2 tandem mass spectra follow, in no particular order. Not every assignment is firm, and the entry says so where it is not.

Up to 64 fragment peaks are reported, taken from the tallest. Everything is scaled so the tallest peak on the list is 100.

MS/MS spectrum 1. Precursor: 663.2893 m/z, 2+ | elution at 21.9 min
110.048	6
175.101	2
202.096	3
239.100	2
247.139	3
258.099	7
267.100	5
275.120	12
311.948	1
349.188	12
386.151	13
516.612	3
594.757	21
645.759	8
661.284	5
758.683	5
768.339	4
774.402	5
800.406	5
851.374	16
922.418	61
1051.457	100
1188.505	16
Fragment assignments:
b2 275.120
y3 349.188
b3-H2O 386.151
y11 2+ 594.757
y8 851.374
y9 922.418
y10 1051.457
y11 1188.505
Leading candidate: HHEASTQADSSR [good, 90%]

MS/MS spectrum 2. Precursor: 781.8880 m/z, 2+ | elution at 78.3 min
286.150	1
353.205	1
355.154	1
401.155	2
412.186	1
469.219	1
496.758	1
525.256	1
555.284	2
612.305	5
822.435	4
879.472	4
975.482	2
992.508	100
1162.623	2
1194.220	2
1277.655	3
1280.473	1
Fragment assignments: no ion series assigned
Leading candidate: not identified

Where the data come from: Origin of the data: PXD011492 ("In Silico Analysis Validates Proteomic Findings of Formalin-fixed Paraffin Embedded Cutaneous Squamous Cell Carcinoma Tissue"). The sample was taken from Homo sapiens. The sample: material: skin tissue, formalin-fixed paraffin-embedded, laser-capture microdissected; clinical group: cutaneous squamous cell carcinoma tumor. The sample was digested using trypsin. Instrument: LTQ Orbitrap.